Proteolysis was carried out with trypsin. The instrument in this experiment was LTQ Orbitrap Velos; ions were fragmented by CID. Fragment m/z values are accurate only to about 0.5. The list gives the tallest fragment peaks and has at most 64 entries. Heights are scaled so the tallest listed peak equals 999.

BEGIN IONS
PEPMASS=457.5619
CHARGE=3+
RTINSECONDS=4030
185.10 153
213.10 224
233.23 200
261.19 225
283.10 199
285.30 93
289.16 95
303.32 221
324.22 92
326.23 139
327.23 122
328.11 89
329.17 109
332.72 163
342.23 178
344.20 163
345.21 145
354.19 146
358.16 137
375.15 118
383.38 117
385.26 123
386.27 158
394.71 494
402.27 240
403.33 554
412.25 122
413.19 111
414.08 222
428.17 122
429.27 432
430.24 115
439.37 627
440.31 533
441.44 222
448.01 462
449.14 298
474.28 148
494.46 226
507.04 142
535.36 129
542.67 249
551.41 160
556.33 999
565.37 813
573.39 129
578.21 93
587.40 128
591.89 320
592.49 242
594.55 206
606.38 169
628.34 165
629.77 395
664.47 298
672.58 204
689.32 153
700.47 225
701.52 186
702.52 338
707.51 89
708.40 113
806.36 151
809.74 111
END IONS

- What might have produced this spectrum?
  NYDNVTVYLNR (confidence 99%)

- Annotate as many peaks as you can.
  289.16 -> y2+; 332.72 -> y5++; 354.19 -> b6++; 383.38 -> y6++; 394.71 -> b7-H2O++; 402.27 -> y3+; 565.37 -> y4+; 606.38 -> b5+; 664.47 -> y5+; 806.36 -> b7+